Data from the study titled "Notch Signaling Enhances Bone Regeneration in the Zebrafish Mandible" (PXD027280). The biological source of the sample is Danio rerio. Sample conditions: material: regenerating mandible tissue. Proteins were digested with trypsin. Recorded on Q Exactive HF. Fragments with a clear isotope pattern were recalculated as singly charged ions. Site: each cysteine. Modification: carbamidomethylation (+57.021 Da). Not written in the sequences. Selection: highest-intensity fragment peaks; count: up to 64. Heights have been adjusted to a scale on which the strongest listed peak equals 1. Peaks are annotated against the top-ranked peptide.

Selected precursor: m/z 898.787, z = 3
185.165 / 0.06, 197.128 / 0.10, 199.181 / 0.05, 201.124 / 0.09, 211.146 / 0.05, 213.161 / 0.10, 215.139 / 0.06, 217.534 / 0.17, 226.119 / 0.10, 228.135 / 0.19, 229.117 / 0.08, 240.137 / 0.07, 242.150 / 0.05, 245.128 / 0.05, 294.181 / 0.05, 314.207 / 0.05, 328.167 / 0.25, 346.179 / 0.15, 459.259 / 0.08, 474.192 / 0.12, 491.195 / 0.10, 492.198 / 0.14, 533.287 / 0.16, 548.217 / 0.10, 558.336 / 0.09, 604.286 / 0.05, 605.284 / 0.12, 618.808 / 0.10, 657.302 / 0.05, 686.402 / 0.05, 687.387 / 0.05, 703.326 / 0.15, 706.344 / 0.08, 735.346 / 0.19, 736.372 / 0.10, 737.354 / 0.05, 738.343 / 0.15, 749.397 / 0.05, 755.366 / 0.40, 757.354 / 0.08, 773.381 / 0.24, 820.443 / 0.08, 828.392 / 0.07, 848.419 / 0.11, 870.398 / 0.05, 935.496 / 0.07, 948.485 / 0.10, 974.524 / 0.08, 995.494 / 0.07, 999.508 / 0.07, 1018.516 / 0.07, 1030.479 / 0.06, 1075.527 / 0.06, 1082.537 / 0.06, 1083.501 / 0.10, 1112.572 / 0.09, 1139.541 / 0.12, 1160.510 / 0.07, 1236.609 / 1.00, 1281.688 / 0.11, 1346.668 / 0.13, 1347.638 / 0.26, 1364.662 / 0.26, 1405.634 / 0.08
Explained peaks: y(4) = 533.287, y(6) +SD = 735.346, y(7) +I = 848.419, y(8) +F = 995.494, y(9) +S = 1082.537, y(10) +G = 1139.541, y(11) +P = 1236.609, y(11)^2 = 618.808, y(12) +Q = 1364.662, b(7) = 773.381, y(12)-18 = 1346.668, y(12)-17 = 1347.638, b(7)-18 = 755.366, b(9)-18 = 999.508, internal LV-28 = 185.165, internal VP = 197.128, internal TV = 201.124, internal LV = 213.161, internal TL = 215.139, internal QP = 226.119, internal VQ = 228.135, internal PF = 245.128, internal TLV = 314.207, internal PFT-18 = 328.167, internal PFT = 346.179, internal PFTL = 459.259
Interpretation: QQTTNTVPFTLVQPGSFISDVCVR
Match probability: 0.90
Formula: C118H188N32O38S | Backbone bonds with an ion: 9 of 23 | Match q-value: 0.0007 | From protein: RING-type E3 ubiquitin transferase (mul3, A0A8M2BIE5)